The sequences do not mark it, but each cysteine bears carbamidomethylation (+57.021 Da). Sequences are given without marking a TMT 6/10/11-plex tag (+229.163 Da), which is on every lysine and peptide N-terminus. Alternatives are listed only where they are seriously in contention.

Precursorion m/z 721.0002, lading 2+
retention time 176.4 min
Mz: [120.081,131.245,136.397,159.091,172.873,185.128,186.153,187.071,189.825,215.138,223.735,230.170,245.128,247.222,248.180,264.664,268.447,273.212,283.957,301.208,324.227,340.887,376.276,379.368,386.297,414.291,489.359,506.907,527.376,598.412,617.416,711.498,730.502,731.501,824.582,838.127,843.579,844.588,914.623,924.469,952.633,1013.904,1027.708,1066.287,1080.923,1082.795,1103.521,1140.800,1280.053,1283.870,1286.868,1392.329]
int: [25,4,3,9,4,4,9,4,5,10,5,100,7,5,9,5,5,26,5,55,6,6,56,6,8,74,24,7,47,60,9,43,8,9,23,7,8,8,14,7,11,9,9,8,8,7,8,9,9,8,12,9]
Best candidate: ALLALLQLK [high, 99%]
PTMs: only the fixed ones; Chemical formula: C63[13C]8H127N13[15N]2O15; Calculated monoisotopic mass: 1439.9845 Da; Precursor mass error: +0.9 ppm; Explained intensity: 70%; Cleavages seen: 8 of 8; From protein: Complement C3 (C3, P01024); Protein positions: 1236-1244; Species: Homo sapiens; Measured neutral mass: 1439.986 Da; Specificity: one end was not made by the enzyme
Explained peaks: 230.170 intact tag; 414.291 b2; 598.412 b4; 376.276 y1; 301.208 b1; 527.376 b3; 711.498 b5; 273.212 a1; 489.359 y2; 824.582 b6; 914.623 y6; 952.633 b7; 617.416 y3; 1140.800 y8; 1027.708 y7; 386.297 a2; 730.502 y4; 843.579 y5; 185.128 LA internal

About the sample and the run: Taxonomy: Homo sapiens. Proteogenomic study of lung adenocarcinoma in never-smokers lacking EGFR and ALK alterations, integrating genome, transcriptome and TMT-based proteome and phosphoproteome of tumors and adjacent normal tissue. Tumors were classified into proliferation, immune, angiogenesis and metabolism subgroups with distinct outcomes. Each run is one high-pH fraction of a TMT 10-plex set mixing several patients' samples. The digesting enzyme was trypsin. The mass spectrometer used was Q Exactive, with HCD as the fragmentation method.